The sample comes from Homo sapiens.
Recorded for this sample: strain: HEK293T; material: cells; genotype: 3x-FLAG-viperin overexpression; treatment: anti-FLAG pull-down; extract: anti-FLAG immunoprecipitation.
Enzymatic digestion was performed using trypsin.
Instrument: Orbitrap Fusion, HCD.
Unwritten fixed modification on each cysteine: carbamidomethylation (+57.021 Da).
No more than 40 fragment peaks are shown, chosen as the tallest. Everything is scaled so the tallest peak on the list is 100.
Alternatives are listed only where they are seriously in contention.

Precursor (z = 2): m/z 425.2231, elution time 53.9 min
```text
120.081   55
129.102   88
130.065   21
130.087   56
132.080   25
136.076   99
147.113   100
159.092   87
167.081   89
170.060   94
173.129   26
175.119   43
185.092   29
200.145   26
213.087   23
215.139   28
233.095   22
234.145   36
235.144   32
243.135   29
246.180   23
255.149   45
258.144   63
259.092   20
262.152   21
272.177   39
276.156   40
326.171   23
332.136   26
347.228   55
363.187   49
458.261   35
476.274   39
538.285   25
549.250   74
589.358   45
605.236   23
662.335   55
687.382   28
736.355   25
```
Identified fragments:
* 147.113 = y1
* 246.180 = y2
* 347.228 = y3
* 476.274 = y4
* 589.358 = y5
* 129.102 = y1-H2O
* 130.087 = y1-NH3
* 458.261 = y4-H2O
* 233.095 = a2
Interpretation: EMLETVK
Est. probability: 0.65
Next best: IEMELSK (0.25)
Different peptides fit this precursor.